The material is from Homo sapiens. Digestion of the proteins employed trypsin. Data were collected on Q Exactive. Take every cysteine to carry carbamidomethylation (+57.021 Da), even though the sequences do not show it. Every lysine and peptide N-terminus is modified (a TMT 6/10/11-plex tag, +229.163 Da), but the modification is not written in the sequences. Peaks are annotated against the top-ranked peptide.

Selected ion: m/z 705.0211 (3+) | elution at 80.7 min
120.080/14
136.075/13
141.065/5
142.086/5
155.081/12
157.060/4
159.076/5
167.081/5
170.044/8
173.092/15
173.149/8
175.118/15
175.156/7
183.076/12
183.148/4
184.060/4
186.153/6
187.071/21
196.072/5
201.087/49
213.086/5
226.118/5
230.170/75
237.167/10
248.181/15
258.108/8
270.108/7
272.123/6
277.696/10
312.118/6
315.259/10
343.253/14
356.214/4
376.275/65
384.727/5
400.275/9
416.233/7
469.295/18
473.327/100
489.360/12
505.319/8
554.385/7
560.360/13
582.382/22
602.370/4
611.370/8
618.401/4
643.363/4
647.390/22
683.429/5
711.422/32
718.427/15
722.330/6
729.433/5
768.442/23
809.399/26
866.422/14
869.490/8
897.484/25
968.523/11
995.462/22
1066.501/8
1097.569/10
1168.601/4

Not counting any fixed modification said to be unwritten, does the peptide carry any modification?
Yes. Reportable: phosphorylation on S3.

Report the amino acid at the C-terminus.
Lysine, symbol K.

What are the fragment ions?
376.275 = y1; 473.327 = y2; 237.167 = y2^2; 560.360 = y3; 647.390 = y4; 718.427 = y5; 343.253 = b1; 400.275 = b2; 809.399 = b5; 866.422 = b6; 995.462 = b7; 1066.501 = b8; 469.295 = b3-H3PO4; 582.382 = b4-H3PO4; 711.422 = b5-H3PO4; 768.442 = b6-H3PO4; 897.484 = b7-H3PO4; 968.523 = b8-H3PO4; 1097.569 = b9-H3PO4; 1168.601 = b10-H3PO4; 315.259 = a1; 141.065 = internal-AS-H2O; 159.076 = internal-AS; 173.092 = internal-EA-CO; 183.076 = internal-EA-H2O; 187.071 = internal-EG; 201.087 = internal-EA; 258.108 = internal-GEA; 272.123 = internal-AEA; 230.170 = tag ion

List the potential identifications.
{"LGS(ph)LEGEAEAEASSPK": "99%"}

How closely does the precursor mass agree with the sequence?
Against the calculated m/z of 705.0204, the error is +1.0 ppm.